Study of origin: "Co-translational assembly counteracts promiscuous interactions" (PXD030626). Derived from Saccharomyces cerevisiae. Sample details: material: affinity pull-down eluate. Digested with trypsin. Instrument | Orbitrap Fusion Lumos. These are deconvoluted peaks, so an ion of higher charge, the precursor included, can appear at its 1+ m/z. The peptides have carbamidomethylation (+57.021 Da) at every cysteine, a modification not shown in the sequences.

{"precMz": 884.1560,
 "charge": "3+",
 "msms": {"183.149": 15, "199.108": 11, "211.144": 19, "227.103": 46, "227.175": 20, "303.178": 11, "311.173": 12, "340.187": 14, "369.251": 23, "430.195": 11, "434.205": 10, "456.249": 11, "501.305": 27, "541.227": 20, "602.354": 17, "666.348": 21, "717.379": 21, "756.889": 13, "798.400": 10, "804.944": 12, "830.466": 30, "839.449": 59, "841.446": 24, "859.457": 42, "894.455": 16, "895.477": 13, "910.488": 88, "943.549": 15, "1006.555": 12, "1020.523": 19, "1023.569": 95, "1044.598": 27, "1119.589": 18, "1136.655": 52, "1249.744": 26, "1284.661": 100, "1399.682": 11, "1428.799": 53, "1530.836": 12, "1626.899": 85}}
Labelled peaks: NDLL internal at 456.249, y5 at 501.305, y6 at 602.354, b6-NH3 at 666.348, y7 at 717.379, b7 at 798.400, y16-H2O^2 at 804.944, y8 at 830.466, b8-NH3 at 894.455, y9 at 943.549, b9-H2O at 1006.555, y10 at 1044.598, y16 at 1626.899
Peptide: VIQVENDLLPPSSTLTLIDTPGSIK (strong)
PTMs: none
Formula: C118H200N28O40
Monoisotopic mass: 2649.4477 Da
Precursor error: -0.6 ppm
Cleavages seen: 8 of 24
Protein's organism: Saccharomyces cerevisiae
Order not shown by the fragments: V1-D7, P10-L15, P21-K25